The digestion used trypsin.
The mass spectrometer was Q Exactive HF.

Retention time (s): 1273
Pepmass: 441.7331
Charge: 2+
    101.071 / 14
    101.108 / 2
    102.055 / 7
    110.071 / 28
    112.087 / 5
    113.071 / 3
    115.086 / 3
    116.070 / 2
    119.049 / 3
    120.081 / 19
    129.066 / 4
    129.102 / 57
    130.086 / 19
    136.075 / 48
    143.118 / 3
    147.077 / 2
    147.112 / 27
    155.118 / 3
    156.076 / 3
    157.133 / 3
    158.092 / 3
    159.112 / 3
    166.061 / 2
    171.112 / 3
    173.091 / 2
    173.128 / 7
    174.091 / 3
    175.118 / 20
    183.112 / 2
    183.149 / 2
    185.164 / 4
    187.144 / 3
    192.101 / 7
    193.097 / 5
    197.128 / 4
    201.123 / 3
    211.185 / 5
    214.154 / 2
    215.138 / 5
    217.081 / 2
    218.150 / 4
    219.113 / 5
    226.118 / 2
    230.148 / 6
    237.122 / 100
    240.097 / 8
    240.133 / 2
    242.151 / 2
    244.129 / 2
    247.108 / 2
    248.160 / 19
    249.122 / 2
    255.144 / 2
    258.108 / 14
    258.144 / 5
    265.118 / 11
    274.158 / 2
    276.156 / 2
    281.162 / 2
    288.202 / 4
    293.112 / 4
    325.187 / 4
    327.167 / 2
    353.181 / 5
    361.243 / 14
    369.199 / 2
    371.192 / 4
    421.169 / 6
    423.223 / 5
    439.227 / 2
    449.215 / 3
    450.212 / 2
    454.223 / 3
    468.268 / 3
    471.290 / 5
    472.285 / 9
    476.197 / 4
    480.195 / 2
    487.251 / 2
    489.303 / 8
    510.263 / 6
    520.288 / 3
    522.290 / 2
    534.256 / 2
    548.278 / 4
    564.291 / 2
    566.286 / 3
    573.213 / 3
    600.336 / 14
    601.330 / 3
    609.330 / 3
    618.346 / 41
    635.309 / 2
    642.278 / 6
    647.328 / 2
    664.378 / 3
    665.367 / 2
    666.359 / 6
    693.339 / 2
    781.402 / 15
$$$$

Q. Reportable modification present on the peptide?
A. No, none.

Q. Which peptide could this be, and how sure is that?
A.
1. TYEQLTK (prob. 99%)

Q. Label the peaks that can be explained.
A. 101.071 immonium Q; 101.108 immonium K; 102.055 immonium E; 129.102 y1-H2O; 130.086 y1-NH3; 136.075 immonium Y; 147.112 y1; 187.144 int. LT-CO; 197.128 int. LT-H2O; 214.154 int. QL-CO; 215.138 int. LT; 230.148 y2-H2O; 237.122 a2; 240.097 int. EQ-H2O; 242.151 int. QL; 247.108 b2-H2O; 248.160 y2; 258.108 int. EQ; 265.118 b2; 293.112 int. YE; 353.181 int. EQL-H2O; 361.243 y3; 371.192 int. EQL; 421.169 int. YEQ; 471.290 y4-H2O; 489.303 y4; 534.256 int. YEQL; 600.336 y5-H2O; 618.346 y5; 635.309 b5; 781.402 y6

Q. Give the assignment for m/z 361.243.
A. m/z 361.243 = y3; the last 3 residues (LTK), charge 1+.

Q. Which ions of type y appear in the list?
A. y1, y2, y3, y4, y5 and y6.

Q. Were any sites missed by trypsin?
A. Count: 0.